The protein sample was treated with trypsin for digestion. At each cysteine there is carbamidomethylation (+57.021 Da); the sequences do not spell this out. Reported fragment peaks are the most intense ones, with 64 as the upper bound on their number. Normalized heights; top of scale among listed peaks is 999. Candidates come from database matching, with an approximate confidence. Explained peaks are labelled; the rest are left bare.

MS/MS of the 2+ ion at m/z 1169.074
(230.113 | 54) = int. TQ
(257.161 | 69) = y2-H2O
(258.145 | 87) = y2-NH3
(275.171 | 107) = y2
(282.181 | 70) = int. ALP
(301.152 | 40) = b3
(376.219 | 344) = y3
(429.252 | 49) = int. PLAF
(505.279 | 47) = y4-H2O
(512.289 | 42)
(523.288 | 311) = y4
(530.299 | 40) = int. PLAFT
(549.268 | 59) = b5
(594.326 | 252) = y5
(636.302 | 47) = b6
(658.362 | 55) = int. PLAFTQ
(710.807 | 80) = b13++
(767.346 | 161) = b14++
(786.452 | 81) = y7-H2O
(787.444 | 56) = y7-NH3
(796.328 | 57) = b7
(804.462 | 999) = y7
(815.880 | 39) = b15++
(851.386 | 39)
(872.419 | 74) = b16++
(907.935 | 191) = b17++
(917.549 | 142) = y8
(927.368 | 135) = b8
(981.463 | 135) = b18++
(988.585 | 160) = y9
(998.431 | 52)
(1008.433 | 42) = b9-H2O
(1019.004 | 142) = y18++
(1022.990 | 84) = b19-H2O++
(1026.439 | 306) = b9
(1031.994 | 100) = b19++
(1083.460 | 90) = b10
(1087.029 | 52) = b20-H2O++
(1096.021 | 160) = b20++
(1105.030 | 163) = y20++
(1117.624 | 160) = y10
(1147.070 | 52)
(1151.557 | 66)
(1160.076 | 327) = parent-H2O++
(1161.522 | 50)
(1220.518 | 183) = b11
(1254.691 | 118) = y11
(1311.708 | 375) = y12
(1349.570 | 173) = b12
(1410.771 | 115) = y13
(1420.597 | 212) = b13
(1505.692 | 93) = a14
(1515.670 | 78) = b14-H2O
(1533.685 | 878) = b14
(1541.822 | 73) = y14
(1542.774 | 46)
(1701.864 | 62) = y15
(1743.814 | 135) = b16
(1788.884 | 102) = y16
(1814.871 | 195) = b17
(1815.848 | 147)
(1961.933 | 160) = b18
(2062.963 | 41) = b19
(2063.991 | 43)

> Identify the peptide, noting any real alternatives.
KGDTFSCMVGHEALPLAFTQK, very strong

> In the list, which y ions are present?
y2, y3, y4, y5, y7, y8, y9, y10, y11, y12, y13, y14, y15, y16, y18 and y20.

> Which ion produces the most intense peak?
What appears at m/z 804.462 is y7, namely the last 7 residues (PLAFTQK), charge 1+.

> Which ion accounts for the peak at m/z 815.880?
mz=815.880; ion=b15++; description=the first 15 residues (KGDTFSCMVGHEALP), charge 2+

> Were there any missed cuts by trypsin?
1; cleavage was missed after K1.